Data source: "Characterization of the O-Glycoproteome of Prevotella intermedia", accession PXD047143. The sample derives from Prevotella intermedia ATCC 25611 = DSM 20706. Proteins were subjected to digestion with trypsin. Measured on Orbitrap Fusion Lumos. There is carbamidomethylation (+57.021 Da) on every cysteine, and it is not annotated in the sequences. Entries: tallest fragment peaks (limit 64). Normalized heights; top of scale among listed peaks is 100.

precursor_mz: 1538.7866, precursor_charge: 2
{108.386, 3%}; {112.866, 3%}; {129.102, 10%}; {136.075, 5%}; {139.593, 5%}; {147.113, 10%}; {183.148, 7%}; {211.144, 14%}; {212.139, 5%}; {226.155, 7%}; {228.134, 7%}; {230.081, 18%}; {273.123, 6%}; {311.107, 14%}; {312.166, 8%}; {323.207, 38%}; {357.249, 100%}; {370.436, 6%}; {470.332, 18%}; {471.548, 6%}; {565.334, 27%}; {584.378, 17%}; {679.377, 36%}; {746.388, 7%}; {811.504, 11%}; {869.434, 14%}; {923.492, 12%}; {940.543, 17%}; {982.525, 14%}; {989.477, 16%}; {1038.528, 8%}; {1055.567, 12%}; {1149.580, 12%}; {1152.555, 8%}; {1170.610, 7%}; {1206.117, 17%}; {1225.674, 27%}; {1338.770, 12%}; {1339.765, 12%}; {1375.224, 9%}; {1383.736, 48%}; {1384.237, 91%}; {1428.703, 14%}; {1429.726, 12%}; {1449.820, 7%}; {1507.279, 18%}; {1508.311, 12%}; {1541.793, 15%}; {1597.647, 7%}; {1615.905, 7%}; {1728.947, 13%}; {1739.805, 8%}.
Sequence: YM[Oxidation]PPKLENPFDNYIIGLDEGAVNIPLK
Confidence: uncertain, 50%
Lower-ranked matches: YM[Oxidation]PPKLENPFDNYILGLDEGAVNIPLK (uncertain, 50%)
Precursor neutral mass: 3075.559 Da
Fragment annotation (top candidate):
m/z 147.113: y1
m/z 357.249: y3
m/z 470.332: y4
m/z 584.378: y5
m/z 811.504: y8
m/z 940.543: y9
m/z 1055.567: y10
m/z 1225.674: y12
m/z 1338.770: y13
m/z 1728.947: y16
m/z 1383.736: y25++
m/z 311.107: b2
m/z 746.388: b6
m/z 989.477: b8
m/z 129.102: y1-H2O
m/z 1375.224: y25-NH3++
m/z 183.148: internal IP-CO
m/z 211.144: internal IP
m/z 226.155: internal PK
m/z 228.134: internal NI
m/z 323.207: internal PPK
m/z 565.334: internal PPKLE
m/z 679.377: internal PPKLEN
m/z 136.075: imm. Y
m/z 1339.765: y13 iso1
m/z 1384.237: y25++ iso1